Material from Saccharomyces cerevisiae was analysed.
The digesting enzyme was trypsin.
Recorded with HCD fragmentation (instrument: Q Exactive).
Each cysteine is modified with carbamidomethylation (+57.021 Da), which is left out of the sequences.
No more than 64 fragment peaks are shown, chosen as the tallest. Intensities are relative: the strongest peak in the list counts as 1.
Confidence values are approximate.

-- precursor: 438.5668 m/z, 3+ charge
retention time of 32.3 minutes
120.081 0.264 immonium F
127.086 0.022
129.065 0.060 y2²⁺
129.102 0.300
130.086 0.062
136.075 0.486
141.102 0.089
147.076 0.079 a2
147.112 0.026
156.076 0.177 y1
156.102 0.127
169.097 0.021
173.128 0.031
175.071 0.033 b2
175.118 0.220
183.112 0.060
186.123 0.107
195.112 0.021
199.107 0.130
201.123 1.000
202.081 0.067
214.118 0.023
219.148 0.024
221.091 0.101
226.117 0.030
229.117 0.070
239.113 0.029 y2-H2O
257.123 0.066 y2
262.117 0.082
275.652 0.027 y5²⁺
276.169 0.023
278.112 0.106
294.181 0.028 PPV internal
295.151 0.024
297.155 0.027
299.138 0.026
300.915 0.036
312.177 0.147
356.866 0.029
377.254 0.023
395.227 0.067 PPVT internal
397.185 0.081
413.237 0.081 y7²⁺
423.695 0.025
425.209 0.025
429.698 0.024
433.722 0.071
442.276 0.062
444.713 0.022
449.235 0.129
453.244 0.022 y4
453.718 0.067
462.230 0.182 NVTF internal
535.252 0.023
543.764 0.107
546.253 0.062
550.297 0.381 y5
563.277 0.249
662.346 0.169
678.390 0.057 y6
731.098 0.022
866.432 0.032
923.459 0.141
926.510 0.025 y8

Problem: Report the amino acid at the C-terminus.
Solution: Histidine, H.

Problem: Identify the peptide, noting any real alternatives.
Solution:
1) SSNVTFKPPVTH (0.99)